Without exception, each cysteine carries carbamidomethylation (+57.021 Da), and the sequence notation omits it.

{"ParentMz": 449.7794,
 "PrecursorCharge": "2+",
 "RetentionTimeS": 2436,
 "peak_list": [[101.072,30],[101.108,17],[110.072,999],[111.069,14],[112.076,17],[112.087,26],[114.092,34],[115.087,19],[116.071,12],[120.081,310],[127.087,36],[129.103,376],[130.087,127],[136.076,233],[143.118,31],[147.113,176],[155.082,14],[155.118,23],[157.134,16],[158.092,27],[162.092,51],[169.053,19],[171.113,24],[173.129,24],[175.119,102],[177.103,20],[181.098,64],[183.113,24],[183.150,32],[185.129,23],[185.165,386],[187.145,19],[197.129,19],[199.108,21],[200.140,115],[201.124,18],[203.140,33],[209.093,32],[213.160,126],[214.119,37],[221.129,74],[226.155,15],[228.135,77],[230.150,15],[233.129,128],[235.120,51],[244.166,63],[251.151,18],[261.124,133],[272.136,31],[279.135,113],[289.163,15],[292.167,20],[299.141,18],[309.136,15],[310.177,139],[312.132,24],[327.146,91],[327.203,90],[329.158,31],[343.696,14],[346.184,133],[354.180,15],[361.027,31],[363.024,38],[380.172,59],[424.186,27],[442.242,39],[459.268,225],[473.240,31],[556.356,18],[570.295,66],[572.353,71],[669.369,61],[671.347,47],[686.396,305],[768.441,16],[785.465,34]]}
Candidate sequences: {"LVNIIGNR": "99%"}
Chemical formula: C39H71N13O11 | Monoisotopic mass: 897.5396 Da | Mass error: +5.2 ppm | Explained intensity: 30% | Measured neutral mass: 897.544 Da
Explained peaks: {"imm. R-NH3": 112.087, "y1-NH3": 158.092, "y1": 175.119, "a2": 185.165, "b2": 213.160, "y2-NH3": 272.136, "y2": 289.163, "b3-NH3": 310.177, "b3": 327.203, "y3-NH3": 329.158, "y3": 346.184, "y4-NH3": 442.242, "y4": 459.268, "y5": 572.353, "y6-NH3": 669.369, "y6": 686.396, "y7-NH3": 768.441, "y7": 785.465}

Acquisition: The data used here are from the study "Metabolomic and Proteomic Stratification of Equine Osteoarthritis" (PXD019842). Biological source: Equus caballus. Synovial fluid from horses with varying osteoarthritis severity was analysed by label-free proteomics, both native and after ProteoMiner depletion. The study aims to find protein markers that stratify osteoarthritis severity. Synovial fluid treated with hyaluronidase and filtered; native or ProteoMiner-depleted; trypsin (plus Lys-C for depleted) digestion; nanoLC Q Exactive, 60, 90 or 120 min gradients. Recorded for this sample: material: synovial fluid; extract: ProteoMiner depleted. Protease for the digest: trypsin. Instrument | Q Exactive.